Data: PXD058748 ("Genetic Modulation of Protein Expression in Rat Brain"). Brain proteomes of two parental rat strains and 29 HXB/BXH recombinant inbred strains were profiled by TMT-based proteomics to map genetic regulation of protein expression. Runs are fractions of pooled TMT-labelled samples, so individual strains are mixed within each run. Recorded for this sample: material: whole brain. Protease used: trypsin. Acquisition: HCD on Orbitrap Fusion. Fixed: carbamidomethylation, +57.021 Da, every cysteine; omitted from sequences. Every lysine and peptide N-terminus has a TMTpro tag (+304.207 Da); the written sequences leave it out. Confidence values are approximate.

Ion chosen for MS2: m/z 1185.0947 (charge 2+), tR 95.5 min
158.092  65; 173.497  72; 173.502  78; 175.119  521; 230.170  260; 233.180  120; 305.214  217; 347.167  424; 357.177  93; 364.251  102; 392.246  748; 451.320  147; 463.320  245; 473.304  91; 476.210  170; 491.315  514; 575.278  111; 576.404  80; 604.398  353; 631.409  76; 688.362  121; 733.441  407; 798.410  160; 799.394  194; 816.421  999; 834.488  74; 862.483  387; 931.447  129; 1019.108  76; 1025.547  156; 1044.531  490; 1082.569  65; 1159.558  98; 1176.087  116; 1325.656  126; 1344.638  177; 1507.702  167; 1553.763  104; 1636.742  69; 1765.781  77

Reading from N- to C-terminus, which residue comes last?
Arginine, i.e. R.

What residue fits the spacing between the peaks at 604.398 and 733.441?
With a residue mass of 129.043, glutamate (E) matches the gap of 129.043.

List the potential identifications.
SVLEEYGQDLDQLVEGDR
ID confidence: high, 99%

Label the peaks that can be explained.
175.12 [y1] | 347.17 [y3] | 476.21 [y4] | 575.28 [y5] | 688.36 [y6] | 816.42 [y7] | 931.45 [y8] | 1044.53 [y9] | 1159.56 [y10] | 1344.64 [y12] | 1507.70 [y13] | 1636.74 [y14] | 1765.78 [y15] | 392.25 [b1] | 491.32 [b2] | 604.40 [b3] | 733.44 [b4] | 862.48 [b5] | 1025.55 [b6] | 1082.57 [b7] | 1325.66 [b9] | 1553.76 [b11] | 158.09 [y1-NH3] | 798.41 [y7-H2O] | 799.39 [y7-NH3] | 473.30 [b2-H2O] | 364.25 [a1] | 463.32 [a2] | 576.40 [a3] | 834.49 [a5] | 1176.09 [precursor-H2O(2+)] | 357.18 [QDL internal] | 305.21 [intact tag]

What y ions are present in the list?
y1, y3, y4, y5, y6, y7, y8, y9, y10, y12, y13, y14 and y15.

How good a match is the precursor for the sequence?
Against the calculated m/z of 1185.0932, the error is +1.2 ppm.